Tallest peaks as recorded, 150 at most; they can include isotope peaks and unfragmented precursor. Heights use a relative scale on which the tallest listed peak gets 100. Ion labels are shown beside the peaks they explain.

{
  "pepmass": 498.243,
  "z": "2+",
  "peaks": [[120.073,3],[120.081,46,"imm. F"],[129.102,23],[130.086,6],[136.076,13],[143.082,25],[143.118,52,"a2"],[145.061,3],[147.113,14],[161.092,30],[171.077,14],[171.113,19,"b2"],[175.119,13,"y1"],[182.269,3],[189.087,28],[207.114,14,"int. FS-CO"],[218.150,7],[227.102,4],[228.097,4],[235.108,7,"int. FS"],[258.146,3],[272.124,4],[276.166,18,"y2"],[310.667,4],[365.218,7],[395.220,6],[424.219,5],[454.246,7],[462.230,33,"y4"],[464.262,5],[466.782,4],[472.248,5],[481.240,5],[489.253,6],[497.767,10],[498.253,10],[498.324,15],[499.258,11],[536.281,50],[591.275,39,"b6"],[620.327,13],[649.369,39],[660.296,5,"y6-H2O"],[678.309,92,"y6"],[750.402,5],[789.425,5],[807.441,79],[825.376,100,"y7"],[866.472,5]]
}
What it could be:
1) GIFSEGETR | 99%
Formula: C42H66N12O16 | Calculated monoisotopic mass: 994.4720 Da | Share of listed intensity explained: 48% | Cleavages seen: 6 of 8 | Residues whose order the peaks leave open: G1-I2, S4-E5

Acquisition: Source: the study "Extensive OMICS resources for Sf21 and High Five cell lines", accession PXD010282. Species listed for the study: Spodoptera frugiperda and Trichoplusia ni. Sample details: strain: High Five; material: cells; extract: tryptic peptides, high pH reversed-phase prefractionated; method: MaxQuant Andromeda peak list, HCD FTMS. Peptides were produced with trypsin as the protease. Fragment peaks have been charge-reduced to 1+ wherever their charge could be determined.